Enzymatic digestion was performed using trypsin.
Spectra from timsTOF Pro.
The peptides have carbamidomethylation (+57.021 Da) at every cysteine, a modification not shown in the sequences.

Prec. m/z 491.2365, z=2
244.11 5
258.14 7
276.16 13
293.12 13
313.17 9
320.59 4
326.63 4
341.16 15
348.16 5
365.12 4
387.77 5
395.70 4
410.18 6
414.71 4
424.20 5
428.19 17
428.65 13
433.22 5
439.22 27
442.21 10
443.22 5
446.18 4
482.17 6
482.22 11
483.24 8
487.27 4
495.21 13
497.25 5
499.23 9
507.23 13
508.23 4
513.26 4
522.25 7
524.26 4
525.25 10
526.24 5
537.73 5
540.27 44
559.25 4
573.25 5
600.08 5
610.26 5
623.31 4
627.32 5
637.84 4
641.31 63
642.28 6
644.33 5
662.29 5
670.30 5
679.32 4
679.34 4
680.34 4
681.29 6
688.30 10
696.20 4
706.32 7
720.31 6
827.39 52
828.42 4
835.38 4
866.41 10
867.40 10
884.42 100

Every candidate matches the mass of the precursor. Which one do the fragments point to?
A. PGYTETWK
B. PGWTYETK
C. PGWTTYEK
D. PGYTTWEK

C, PGWTTYEK.

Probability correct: 0.99
Matched peaks:
mz,ion
244.11,int(GW)
276.16,y2+
313.17,a3+
341.16,b3+
424.20,b4-H2O+
439.22,y3+
442.21,b4+
495.21,int(TTYE)
522.25,y4-H2O+
525.25,b5-H2O+
540.27,y4+
623.31,y5-H2O+
641.31,y5+
688.30,b6-H2O+
706.32,b6+
827.39,y6+
866.41,y7-H2O+
867.40,y7-H2O+ isotope
884.42,y7+